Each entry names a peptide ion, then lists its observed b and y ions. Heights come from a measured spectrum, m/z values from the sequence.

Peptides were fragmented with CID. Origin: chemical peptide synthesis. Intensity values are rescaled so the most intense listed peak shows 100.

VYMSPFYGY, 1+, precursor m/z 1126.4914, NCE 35
	402.166;5 (y3)
	481.212;2 (b4)
	549.234;3 (y4)
	578.264;1 (b5)
	646.287;100 (y5)
	725.333;17 (b6)
	733.319;40 (y6)
	864.360;15 (y7)
	888.396;69 (b7)
	945.417;35 (b8)
	1027.423;2 (y8)

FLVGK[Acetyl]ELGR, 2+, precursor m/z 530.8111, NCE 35
	175.119;3 (y1)
	232.140;14 (y2)
	261.160;48 (b2)
	322.690;1 (y5(2+))
	345.224;8 (y3)
	360.228;16 (b3)
	400.735;45 (y7(2+))
	415.245;1 (b7(2+))
	417.250;4 (b4)
	457.277;5 (y8(2+))
	474.267;19 (y4)
	587.355;10 (b5)
	644.373;10 (y5)
	701.394;73 (y6)
	716.398;5 (b6)
	800.462;100 (y7)
	829.482;15 (b7)
	886.503;4 (b8)
	913.547;2 (y8)

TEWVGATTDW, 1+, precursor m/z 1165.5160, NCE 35
	417.177;13 (b3)
	421.172;4 (y3)
	516.245;18 (b4)
	522.219;10 (y4)
	573.267;6 (b5)
	593.257;6 (y5)
	644.304;49 (b6)
	650.278;57 (y6)
	745.352;46 (b7)
	749.346;55 (y7)
	846.399;24 (b8)
	935.426;95 (y8)
	961.426;100 (b9)
	1064.468;1 (y9)

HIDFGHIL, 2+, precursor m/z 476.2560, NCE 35
	245.186;7 (y2)
	251.150;14 (b2)
	354.167;100 (b6(2+))
	366.177;7 (b3)
	382.245;1 (y3)
	410.709;73 (b7(2+))
	570.267;12 (b5)
	586.335;6 (y5)
	701.362;21 (y6)
	707.326;42 (b6)
	814.446;6 (y7)
	820.410;2 (b7)